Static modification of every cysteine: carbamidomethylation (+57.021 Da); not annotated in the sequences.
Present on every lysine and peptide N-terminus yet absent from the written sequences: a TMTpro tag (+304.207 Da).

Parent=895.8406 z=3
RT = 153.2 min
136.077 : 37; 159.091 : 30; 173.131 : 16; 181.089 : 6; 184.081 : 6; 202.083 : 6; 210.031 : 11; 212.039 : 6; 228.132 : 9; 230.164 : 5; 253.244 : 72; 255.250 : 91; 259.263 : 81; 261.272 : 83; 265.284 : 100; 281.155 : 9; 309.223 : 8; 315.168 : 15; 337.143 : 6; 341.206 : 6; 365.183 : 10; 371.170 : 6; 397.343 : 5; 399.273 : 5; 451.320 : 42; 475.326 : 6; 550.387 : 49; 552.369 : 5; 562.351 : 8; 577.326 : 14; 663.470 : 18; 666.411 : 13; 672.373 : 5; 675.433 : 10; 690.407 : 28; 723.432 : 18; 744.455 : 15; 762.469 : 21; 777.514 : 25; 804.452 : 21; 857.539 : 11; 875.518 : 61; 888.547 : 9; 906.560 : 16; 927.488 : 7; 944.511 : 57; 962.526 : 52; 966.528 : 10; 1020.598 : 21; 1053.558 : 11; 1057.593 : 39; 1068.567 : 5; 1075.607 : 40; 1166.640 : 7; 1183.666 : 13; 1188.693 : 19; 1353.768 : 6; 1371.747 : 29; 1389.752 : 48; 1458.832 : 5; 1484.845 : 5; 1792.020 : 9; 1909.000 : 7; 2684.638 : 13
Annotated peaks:
- y1 +K, 451.320
- y2 +V, 550.387
- y3 +L, 663.470
- y4 +N, 777.514
- y5 +E, 906.560
- y6 +N, 1020.598
- y7 +Y, 1183.666
- b3 +NGT, 577.326
- b4 +L, 690.407
- b5 +N, 804.452
- b7 +AS, 962.526
- b8 +I, 1075.607
- b9 +L, 1188.693
- b11 +NS, 1389.752
- b15, 1909.000
- y5-H2O, 888.547
- y7-NH3, 1166.640
- b7-H2O, 944.511
- b8-H2O, 1057.593
- b11-H2O, 1371.747
- b12-H2O, 1484.845
- internal-NS, 202.083
- internal-LN, 228.132
- internal-LNS, 315.168
- imm(Y), 136.077
Candidate peptides:
1. NGTLNASILNSLYNENLVK (confidence 99%)
Error: +0.2 ppm; Bond coverage: 14 of 18; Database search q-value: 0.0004; Neutral mass: 2684.500 Da

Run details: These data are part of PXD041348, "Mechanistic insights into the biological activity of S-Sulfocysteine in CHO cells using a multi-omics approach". The biological material was derived from Cricetulus griseus. Conditions of this sample: run type: fraction series; strain: CHO-K1 GS; material: cells; extract: tryptic peptides, high pH reversed-phase fraction; fraction: fraction 4. The digest was prepared with trypsin. Tandem mass spectra were obtained on timsTOF Pro.